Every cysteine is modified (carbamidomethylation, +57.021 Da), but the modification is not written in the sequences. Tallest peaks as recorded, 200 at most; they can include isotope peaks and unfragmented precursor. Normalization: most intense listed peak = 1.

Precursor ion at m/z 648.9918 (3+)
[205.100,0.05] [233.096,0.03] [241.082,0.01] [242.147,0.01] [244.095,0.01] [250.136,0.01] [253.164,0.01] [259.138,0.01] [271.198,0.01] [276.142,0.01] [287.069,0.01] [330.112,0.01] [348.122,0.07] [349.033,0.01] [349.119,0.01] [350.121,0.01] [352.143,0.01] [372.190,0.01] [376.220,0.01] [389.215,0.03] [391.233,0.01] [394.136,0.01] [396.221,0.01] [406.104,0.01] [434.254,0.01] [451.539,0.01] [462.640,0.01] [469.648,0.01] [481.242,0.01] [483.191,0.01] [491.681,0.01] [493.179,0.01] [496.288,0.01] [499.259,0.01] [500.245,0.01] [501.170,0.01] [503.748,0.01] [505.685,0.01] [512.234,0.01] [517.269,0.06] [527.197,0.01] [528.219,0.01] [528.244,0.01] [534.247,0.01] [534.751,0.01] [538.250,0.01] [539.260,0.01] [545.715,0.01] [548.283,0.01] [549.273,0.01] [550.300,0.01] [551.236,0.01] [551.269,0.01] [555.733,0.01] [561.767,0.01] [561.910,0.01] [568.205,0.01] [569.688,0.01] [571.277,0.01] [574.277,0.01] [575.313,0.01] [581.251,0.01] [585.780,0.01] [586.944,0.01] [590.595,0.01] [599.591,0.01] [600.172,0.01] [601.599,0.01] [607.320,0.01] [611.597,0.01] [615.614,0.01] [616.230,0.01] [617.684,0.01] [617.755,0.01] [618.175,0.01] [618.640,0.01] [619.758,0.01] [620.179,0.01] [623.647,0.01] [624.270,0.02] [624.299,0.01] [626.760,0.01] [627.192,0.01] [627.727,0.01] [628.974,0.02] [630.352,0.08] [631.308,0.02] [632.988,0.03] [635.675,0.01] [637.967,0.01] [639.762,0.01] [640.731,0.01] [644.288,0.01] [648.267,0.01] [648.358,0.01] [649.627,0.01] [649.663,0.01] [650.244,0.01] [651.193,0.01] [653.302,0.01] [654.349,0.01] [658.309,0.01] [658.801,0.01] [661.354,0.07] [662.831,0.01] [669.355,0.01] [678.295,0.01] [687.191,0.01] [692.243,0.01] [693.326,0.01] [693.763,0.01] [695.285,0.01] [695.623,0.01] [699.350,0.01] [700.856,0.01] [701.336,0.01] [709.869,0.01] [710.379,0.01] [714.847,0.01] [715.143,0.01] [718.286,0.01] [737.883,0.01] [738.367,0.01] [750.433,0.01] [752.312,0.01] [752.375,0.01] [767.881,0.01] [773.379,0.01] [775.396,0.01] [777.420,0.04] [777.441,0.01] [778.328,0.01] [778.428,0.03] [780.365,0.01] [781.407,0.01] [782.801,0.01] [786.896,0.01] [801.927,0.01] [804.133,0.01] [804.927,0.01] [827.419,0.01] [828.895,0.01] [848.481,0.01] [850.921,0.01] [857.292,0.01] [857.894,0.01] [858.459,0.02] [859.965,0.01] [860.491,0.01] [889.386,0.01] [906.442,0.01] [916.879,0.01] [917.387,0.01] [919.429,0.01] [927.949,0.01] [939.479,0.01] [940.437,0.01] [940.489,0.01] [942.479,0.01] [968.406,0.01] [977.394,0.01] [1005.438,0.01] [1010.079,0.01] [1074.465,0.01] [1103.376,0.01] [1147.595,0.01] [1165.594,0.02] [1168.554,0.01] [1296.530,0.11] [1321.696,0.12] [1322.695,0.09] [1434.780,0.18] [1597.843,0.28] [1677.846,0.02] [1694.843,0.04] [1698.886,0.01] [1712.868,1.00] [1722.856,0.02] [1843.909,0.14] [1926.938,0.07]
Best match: TMDYIRPQYFIQVDR [almost certain, 99%]
Mods: none
Molecular formula: C88H133N23O25S
Monoisotopic mass: 1943.9564 Da
Precursor error: -1.4 ppm
Share of listed intensity explained: 67%
Bond coverage: 10 of 14
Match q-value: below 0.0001
Organism: Akkermansia muciniphila
Precursor neutral mass: 1943.954 Da
Order taken from the database: P7-Y9, V13-R15
Explained peaks: y(3) at 389.215; y(4) at 517.269; y(4)++ at 259.138; y(5) at 630.352; y(6) at 777.420; y(9) at 1165.594; y(10) at 1321.696; y(10)++ at 661.354; y(11) at 1434.780; y(12) at 1597.843; y(13) at 1712.868; y(14) at 1843.909; b(2) at 233.096; b(3) at 348.122; b(5) at 624.270; b(6) at 780.365; b(9) at 1168.554; b(10)++ at 658.309; b(11)++ at 714.847; y(3)-NH3 at 372.190; y(4)-H2O at 499.259; y(4)-NH3 at 500.245; y(4)-H2O++ at 250.136; y(9)-H2O at 1147.595; y(13)-H2O at 1694.843; b(3)-H2O at 330.112; b(4)-H2O at 493.179; a(2) at 205.100; a(6) at 752.375; internal IQ at 242.147; internal DYIR at 548.283; y(6) isotope at 778.428; y(10) isotope at 1322.695

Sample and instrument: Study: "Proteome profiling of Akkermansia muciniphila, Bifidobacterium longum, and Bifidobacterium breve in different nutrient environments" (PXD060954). The biological source of the sample is Akkermansia muciniphila ATCC BAA-835. Recorded for this sample: strain: ATCC BAA-835; treatment: monoculture; medium: BHI base medium; material: cell pellet; time: 24 h. Digestion protease: trypsin. The mass spectrometer was timsTOF Pro.